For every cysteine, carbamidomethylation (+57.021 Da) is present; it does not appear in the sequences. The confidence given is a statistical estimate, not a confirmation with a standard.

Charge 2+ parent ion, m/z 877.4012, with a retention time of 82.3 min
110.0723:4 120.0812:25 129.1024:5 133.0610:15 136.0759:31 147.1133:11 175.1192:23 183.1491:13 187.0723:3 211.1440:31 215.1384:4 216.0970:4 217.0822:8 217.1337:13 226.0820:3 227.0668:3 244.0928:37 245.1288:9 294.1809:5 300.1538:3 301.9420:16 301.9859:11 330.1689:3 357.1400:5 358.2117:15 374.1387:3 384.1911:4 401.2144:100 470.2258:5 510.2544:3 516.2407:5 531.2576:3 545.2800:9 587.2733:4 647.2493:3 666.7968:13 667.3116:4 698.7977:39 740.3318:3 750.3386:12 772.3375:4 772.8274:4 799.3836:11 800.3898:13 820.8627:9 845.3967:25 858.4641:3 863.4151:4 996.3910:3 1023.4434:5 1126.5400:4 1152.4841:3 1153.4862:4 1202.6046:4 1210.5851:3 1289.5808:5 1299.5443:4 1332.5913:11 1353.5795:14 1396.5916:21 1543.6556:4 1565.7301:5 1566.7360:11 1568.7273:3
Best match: LPFPM[Oxidation]ECLYADPER
Probability correct: 99%
Modifications: oxidation on M5; Chemical formula: C78H116N18O24S2; Theoretical neutral mass: 1752.7851 Da; Precursor error: +1.5 ppm; Backbone bonds with an ion: 12 of 13; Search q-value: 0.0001; Order taken from the database: P12-E13
What each peak is: 401.21 y3+; 698.80 y11++; 211.14 b2+; 136.08 immonium Y; 120.08 immonium F; 845.40 prec-CH4SO++; 175.12 y1+; 1396.59 y11+; 358.21 b3+; 1353.58 b11+; 183.15 a2+; 217.13 int(PF-CO); 666.80 y11-CH4SO++; 750.34 y6+; 1332.59 y11-CH4SO+; 820.86 y13++; 245.13 int(PF); 516.24 y4+; 1023.44 y8+; 1289.58 b11-CH4SO+; 587.27 y5+; 863.42 y7+; 772.34 y12++; 1543.66 y12+; 1299.54 y10+; 384.19 y3-NH3+; 1153.49 y9+ 13C; 187.07 int(AD); 1152.48 y9+; 740.33 y12-CH4SO++; 374.14 int(PM[Oxidation]E); 647.25 int(PM[Oxidation]ECL)

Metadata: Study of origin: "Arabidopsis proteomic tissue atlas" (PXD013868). Organism(s): Arabidopsis thaliana. Recorded for this sample: strain: Columbia-0; genotype: wild type. Proteins were subjected to digestion with trypsin. Instrument: Q Exactive HF (fragmentation by HCD).